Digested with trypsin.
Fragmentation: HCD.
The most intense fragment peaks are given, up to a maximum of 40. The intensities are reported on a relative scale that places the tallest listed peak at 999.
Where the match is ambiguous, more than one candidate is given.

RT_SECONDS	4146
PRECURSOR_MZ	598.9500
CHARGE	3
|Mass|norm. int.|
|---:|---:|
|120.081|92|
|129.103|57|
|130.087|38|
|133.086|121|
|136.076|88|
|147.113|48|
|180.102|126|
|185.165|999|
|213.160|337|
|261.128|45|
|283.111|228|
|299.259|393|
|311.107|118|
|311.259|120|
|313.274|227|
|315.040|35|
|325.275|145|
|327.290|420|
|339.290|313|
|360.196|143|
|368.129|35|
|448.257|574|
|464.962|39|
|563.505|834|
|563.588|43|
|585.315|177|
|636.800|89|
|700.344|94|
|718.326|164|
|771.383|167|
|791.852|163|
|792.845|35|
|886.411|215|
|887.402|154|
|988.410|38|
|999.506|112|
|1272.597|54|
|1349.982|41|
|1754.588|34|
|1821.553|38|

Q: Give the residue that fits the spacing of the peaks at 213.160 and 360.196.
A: Gap of 147.036 observed, consistent with residue mass 147.035 for methionine (M) with oxidation.

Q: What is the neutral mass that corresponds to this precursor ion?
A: The calculation (m/z − 1.00728) × 3 returns 1793.828 Da.

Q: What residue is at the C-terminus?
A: K (lysine).

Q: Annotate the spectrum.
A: 120.08 (imm. F), 129.10 (y1-H2O), 130.09 (y1-NH3), 136.08 (imm. Y), 147.11 (y1), 185.17 (a2), 213.16 (b2), 261.13 (LM[Oxidation] internal), 283.11 (M[Oxidation]Y-CO internal), 311.11 (M[Oxidation]Y internal), 360.20 (b3), 368.13 (M[Oxidation]YG internal), 448.26 (y4), 585.32 (y5), 636.80 (y12^2), 700.34 (y6), 718.33 (y13^2), 771.38 (y7), 791.85 (y14^2), 886.41 (y8), 999.51 (y9), 1272.60 (y12)

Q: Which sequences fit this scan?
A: VLM[Oxidation]YGSELDADHPGFK (99%)